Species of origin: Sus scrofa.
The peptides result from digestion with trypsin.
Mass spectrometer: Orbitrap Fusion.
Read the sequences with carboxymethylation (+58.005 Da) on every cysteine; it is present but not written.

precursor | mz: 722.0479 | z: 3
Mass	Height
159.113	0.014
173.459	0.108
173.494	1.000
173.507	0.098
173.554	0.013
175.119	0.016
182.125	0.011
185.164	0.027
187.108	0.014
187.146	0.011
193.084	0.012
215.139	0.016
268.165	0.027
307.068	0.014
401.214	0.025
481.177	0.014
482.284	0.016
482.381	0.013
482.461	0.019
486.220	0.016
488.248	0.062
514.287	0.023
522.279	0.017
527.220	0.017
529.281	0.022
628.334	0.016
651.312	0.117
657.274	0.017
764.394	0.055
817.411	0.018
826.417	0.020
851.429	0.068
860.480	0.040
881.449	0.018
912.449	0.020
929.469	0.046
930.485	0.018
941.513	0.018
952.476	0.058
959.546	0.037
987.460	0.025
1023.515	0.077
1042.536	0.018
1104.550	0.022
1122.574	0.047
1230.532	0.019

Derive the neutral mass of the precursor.
In daltons, 2163.122, from (m/z − 1.00728) × 3.

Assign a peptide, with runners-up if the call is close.
1) VSVVEPGNFIVATSLYSPER - 0.99

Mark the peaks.
a2 = 159.11, y1 = 175.12, b2 = 187.11, b3-H2O = 268.17, y3 = 401.21, y4 = 488.25, b5 = 514.29, int(PGNFI) = 529.28, y5 = 651.31, y6 = 764.39, y15-NH3 2+ = 817.41, y7 = 851.43, y16-H2O 2+ = 881.45, b9-NH3 = 912.45, b9 = 929.47, y8 = 952.48, y9 = 1023.52, y10 = 1122.57

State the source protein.
D-beta-hydroxybutyrate dehydrogenase, mitochondrial (BDH1, A0A8D1QNX0), residues 257 to 276 (not unique: other genes encoding it, 4).

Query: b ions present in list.
b2, b5 and b9.